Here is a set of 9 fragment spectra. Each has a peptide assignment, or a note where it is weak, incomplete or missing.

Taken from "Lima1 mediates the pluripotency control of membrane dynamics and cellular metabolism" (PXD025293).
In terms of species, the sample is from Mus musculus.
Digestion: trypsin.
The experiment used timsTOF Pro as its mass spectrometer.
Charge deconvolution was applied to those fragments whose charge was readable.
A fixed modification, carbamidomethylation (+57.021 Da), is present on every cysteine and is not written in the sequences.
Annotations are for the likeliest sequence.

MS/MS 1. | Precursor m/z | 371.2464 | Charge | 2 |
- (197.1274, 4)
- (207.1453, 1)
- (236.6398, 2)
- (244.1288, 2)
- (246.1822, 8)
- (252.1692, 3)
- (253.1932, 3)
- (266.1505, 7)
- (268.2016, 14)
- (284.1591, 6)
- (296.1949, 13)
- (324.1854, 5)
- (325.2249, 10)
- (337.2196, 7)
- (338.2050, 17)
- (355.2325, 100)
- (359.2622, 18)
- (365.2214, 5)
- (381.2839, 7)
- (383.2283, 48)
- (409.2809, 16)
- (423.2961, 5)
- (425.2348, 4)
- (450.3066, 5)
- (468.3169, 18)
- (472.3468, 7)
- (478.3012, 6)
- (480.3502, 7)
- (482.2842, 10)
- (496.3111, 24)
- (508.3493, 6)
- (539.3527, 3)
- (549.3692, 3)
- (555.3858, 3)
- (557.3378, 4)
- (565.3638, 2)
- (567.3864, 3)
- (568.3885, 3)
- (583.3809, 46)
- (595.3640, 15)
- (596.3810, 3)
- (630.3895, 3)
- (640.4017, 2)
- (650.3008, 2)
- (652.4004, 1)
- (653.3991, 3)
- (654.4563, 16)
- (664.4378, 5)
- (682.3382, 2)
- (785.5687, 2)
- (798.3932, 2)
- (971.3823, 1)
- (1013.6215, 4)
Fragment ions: 246.1822 = y2 +VK, 359.2622 = y3 +L, 472.3468 = y4 +L, 555.3858 = y5 +T(-h2o), 654.4563 = y6 +V, 383.2283 = b4, 496.3111 = b5 +L, 365.2214 = b4-H2O, 478.3012 = b5-H2O, 355.2325 = a4, 468.3169 = a5, 296.1949 = int. VT(-h2o)L, 409.2809 = int. VT(-h2o)LL
Proposed sequence: SVT(-h2o)LLVK - medium, 70%; or S(-h2o)VTLLVK - very low, 15%; or something else - very low, 15%

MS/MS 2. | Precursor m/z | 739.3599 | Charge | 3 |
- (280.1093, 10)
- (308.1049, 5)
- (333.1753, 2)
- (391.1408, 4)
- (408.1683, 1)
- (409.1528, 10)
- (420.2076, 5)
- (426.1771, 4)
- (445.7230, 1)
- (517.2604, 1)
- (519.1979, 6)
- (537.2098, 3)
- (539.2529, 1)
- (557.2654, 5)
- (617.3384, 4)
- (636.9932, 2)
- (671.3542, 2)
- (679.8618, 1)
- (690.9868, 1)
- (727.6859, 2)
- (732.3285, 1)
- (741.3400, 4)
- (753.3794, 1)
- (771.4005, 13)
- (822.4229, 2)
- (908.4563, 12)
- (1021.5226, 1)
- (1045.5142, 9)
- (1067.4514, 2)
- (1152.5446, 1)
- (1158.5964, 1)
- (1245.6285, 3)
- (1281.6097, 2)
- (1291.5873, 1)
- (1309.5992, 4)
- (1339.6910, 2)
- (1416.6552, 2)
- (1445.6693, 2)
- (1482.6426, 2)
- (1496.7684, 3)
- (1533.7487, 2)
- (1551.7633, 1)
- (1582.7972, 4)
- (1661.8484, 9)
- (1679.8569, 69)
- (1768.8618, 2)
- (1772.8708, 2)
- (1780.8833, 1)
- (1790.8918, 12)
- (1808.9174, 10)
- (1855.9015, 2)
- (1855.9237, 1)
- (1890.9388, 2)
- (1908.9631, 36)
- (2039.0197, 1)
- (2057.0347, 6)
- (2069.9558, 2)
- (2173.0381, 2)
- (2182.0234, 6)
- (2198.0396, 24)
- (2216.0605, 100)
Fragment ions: 333.1753 = y3 +GEK, 420.2076 = y4 +S, 557.2654 = y5 +H, 771.4005 = y7 +TI, 908.4563 = y8 +H, 1045.5142 = y9 +H, 1158.5964 = y10 +I, 1245.6285 = y11 +S, 679.8618 = y12++ +L, 1582.7972 = y14 +SH, 1679.8569 = y15 +P, 1908.9631 = y17 +TQ, 636.9932 = y17+++, 308.1049 = b2 +CF, 409.1528 = b3 +T, 537.2098 = b4 +Q, 1445.6693 = b12, 2069.9558 = b18, 539.2529 = y5-H2O, 753.3794 = y7-H2O, 445.7230 = y8-H2O++, 1661.8484 = y15-H2O, 1790.8918 = y16-NH3, 1890.9388 = y17-H2O, 2039.0197 = y18-NH3, 391.1408 = b3-H2O, 519.1979 = b4-H2O, 1291.5873 = b11-NH3, 280.1093 = a2, 2216.0605 = precursor
Proposed sequence: CFTQPSHLSIHHTIHSGEK - high, 99%
Modifications: only the fixed ones | Intensity explained: 77% | Bond coverage: 14 of 18

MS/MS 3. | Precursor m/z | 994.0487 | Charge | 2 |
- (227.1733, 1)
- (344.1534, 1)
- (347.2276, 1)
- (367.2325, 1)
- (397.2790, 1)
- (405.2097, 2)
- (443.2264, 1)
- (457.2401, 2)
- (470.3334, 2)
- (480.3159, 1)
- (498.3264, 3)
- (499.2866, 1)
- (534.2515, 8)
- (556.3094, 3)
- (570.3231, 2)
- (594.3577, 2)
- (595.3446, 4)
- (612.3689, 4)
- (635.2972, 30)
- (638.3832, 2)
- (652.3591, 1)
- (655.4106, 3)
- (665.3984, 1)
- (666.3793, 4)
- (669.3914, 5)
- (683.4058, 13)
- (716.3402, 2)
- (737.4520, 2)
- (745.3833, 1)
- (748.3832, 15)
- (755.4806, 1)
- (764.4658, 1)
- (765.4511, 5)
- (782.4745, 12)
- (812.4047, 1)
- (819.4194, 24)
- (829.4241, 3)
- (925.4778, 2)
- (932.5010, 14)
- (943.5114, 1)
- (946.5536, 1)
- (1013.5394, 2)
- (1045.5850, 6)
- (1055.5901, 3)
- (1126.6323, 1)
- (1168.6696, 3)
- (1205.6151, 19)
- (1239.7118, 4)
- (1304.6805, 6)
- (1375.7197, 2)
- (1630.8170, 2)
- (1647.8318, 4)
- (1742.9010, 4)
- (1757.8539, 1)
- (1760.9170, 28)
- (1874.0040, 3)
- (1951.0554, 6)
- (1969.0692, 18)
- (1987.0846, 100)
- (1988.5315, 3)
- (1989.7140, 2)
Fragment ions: 556.3094 = y5, 716.3402 = y6 +C, 829.4241 = y7 +L, 1055.5901 = y9 +LL, 1168.6696 = y10 +L, 1874.0040 = y15, 819.4194 = b6, 932.5010 = b7 +L, 1045.5850 = b8 +L, 812.4047 = y7-NH3, 925.4778 = y8-NH3, 1987.0846 = precursor
Proposed sequence: LRAW(diox)M(ox)LLLLLCPVQGR - very low, 35%; or something else - medium, 65%

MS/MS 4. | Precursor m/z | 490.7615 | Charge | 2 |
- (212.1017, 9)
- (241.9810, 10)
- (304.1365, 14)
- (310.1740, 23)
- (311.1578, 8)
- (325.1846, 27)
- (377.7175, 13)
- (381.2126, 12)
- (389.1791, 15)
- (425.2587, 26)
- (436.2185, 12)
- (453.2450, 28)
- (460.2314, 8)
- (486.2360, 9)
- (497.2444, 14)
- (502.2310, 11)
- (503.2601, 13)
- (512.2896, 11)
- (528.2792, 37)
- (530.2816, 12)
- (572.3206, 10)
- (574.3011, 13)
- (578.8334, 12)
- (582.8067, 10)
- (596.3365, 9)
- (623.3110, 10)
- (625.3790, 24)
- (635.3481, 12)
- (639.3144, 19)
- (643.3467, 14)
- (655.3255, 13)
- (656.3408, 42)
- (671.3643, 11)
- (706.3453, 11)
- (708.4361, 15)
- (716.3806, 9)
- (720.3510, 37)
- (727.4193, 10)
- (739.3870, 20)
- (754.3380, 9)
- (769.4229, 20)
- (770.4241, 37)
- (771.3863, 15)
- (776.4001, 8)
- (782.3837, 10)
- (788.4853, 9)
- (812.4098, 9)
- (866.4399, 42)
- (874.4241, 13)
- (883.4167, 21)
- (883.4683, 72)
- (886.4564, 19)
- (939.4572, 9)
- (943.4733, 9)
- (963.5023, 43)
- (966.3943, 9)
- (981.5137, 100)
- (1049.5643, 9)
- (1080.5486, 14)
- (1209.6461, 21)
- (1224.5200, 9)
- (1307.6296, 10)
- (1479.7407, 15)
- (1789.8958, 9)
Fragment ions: 310.1740 = y2 +YK, 381.2126 = y3 +A, 528.2792 = y4 +F, 656.3408 = y5 +Q, 769.4229 = y6 +L, 883.4683 = y7 +N, 212.1017 = b2 +PN, 325.1846 = b3 +L, 453.2450 = b4 +Q, 639.3144 = y5-NH3, 866.4399 = y7-NH3, 436.2185 = b4-NH3, 503.2601 = int. NLQF
Proposed sequence: PNLQFAYK - high, 99%
Modifications: none | Intensity explained: 31% | Bond coverage: 6 of 7 | Protein: Structural maintenance of chromosomes protein 2 (Smc2, Q8CG48) | Specificity: one end was not made by the enzyme

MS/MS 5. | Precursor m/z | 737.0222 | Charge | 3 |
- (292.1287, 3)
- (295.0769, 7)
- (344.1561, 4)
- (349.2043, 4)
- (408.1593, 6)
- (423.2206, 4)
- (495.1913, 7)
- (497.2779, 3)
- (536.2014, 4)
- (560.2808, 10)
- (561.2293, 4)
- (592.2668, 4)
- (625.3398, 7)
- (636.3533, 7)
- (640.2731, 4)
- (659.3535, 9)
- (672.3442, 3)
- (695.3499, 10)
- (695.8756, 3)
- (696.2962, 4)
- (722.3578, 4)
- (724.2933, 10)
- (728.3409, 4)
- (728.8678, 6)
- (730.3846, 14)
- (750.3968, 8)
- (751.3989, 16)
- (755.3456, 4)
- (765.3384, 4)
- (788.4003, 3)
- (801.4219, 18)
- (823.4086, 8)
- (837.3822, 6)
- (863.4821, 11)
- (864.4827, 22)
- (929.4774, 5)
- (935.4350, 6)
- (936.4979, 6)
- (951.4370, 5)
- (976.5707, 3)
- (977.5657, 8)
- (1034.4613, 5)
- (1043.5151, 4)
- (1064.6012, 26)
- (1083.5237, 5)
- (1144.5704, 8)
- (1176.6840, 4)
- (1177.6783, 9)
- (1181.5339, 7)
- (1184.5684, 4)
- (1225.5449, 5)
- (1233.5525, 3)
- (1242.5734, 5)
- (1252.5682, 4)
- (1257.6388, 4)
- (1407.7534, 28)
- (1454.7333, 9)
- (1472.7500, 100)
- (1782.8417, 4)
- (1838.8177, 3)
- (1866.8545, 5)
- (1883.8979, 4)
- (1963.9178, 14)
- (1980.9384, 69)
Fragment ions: 423.2206 = y3 +FEK, 560.2808 = y4 +H, 659.3535 = y5 +V, 730.3846 = y6 +A, 801.4219 = y7 +A, 929.4774 = y8 +Q, 1043.5151 = y9 +N, 1144.5704 = y10 +T, 1257.6388 = y11 +I, 1782.8417 = y15, 1883.8979 = y16 +T, 1980.9384 = y17 +P, 1866.8545 = y16-NH3, 1963.9178 = y17-NH3, 344.1561 = int. TNQ, 561.2293 = int. PTNM(ox)T, 724.2933 = int. PTNM(ox)TY
Proposed sequence: LDPTNM(ox)TYITNQAAVHFEK - high, 99%
Modifications: oxidation on M6 | Intensity explained: 31% | Bond coverage: 12 of 18 | Protein: Stress-induced-phosphoprotein 1 (Stip1, Q60864) | Specificity: one end was not made by the enzyme

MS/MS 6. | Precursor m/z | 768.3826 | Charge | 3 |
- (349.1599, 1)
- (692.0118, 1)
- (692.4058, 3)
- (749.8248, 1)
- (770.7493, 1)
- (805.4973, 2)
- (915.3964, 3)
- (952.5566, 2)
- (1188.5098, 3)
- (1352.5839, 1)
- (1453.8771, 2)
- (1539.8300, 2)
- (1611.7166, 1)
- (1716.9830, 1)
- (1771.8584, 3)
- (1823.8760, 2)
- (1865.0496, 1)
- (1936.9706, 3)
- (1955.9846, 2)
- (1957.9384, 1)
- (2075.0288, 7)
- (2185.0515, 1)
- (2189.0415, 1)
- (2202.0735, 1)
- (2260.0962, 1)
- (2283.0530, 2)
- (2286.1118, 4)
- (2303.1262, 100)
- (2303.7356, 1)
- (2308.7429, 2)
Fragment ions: 692.4058 = y5, 805.4973 = y6 +L, 952.5566 = y7 +F, 1823.8760 = y14, 1936.9706 = y15 +L, 692.0118 = y16+++ +H, 2202.0735 = y17 +Q, 915.3964 = b8, 1188.5098 = b10 +IC, 749.8248 = b12++ +YF, 1611.7166 = b13 +L, 2185.0515 = y17-NH3, 349.1599 = b3-H2O, 2303.1262 = precursor
Proposed sequence: TQHLS(-h2o)NDHICYFLYQILR - very low, 20%; or TQHLSND(-h2o)HICYFLYQILR - very low, 10%; or T(-h2o)QHLSNDHICYFLYQILR - very low, 10%; or something else - low, 60%

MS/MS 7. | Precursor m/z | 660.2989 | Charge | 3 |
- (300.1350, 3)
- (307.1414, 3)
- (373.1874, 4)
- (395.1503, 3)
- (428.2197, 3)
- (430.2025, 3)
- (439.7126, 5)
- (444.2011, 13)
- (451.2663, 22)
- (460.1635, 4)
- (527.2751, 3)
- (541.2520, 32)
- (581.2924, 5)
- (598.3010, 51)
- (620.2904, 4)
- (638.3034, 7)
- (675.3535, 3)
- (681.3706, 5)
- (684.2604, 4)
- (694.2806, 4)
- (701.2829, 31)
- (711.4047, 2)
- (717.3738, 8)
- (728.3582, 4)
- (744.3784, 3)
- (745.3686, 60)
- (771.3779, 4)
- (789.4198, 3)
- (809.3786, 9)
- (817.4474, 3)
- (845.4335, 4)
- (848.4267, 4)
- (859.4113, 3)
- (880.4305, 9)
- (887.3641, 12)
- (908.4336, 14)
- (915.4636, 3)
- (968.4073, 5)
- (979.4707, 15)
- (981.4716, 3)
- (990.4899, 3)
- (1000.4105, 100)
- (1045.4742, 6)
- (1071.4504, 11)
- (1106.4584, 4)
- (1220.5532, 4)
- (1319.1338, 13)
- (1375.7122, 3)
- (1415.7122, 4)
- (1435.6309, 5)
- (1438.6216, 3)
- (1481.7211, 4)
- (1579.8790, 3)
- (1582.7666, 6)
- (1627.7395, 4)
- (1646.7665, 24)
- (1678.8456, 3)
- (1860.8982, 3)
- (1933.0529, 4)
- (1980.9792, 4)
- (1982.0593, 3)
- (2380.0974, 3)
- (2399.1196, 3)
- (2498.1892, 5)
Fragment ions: 307.1414 = y2 +CK, 444.2011 = y3 +H, 541.2520 = y4 +P, 701.2829 = y5 +C, 887.3641 = y6 +W, 1000.4105 = y7 +P(ox), 1071.4504 = y8 +A, 451.2663 = b4, 598.3010 = b5 +M(ox), 745.3686 = b6 +F, 373.1874 = b6++, 908.4336 = b7 +Y, 979.4707 = b8 +A, 1438.6216 = b11 +P(ox)WC, 684.2604 = y5-NH3, 681.3706 = b6-CH4SO, 717.3738 = a6, 880.4305 = a7, 300.1350 = int. P(ox)W, 395.1503 = int. CPH, 460.1635 = int. P(ox)WC
Proposed sequence: HTLVM(ox)FYAP(ox)WCPHCK - medium, 75%; or something else - very low, 25%

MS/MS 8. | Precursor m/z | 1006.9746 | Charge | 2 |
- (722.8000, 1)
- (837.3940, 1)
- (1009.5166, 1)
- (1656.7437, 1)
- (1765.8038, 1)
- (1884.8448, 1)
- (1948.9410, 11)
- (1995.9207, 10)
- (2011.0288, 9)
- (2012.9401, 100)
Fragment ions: 837.3940 = y7, 722.8000 = y11++, 1656.7437 = y13 +LV, 1765.8038 = b15, 2012.9401 = precursor
Proposed sequence: SLGVLVCYM(ox)HNHNHSTK - fairly high, 85%; or something else - very low, 15%
Modifications: oxidation on M9 | Intensity explained: 76% | Bond coverage: 4 of 16 | Protein: Acyl-coenzyme A thioesterase 9, mitochondrial (Acot9, Q9R0X4) | Specificity: one end was not made by the enzyme

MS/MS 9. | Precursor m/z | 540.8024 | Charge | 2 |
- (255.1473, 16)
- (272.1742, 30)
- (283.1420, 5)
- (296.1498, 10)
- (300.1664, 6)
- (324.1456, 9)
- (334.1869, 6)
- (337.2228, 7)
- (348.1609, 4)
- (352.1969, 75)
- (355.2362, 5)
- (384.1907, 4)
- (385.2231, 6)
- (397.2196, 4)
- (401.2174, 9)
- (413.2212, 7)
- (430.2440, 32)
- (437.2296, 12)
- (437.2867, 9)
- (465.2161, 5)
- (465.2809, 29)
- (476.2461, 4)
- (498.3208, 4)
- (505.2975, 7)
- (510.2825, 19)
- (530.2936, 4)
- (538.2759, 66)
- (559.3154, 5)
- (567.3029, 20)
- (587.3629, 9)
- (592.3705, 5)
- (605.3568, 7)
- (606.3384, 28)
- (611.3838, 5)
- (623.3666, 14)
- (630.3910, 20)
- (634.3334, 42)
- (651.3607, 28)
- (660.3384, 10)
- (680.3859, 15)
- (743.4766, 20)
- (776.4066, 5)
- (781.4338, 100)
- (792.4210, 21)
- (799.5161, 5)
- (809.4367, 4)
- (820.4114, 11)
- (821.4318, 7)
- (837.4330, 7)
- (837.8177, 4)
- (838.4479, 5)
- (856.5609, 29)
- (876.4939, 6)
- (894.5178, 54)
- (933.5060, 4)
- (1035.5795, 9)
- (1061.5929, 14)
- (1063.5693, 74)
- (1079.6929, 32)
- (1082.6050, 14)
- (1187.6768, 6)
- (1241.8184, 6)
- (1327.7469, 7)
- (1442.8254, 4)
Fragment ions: 430.2440 = y3 +WPK, 567.3029 = y4 +H, 680.3859 = y5 +L, 781.4338 = y6 +T, 894.5178 = y7 +L, 300.1664 = b2 +WL, 401.2174 = b3 +T, 651.3607 = b5 +LH, 837.4330 = b6 +W, 413.2212 = y3-NH3, 272.1742 = a2, 623.3666 = a5, 334.1869 = int. TLH-H2O, 352.1969 = int. TLH, 437.2296 = int. LHW, 465.2809 = int. LTLH, 538.2759 = int. TLHW
Proposed sequence: WLTLHWPK - high, 99%
Modifications: none | Intensity explained: 49% | Bond coverage: 6 of 7 | Protein: Gem-associated protein 5 (Gemin5, Q8BX17) | Specificity: one end was not made by the enzyme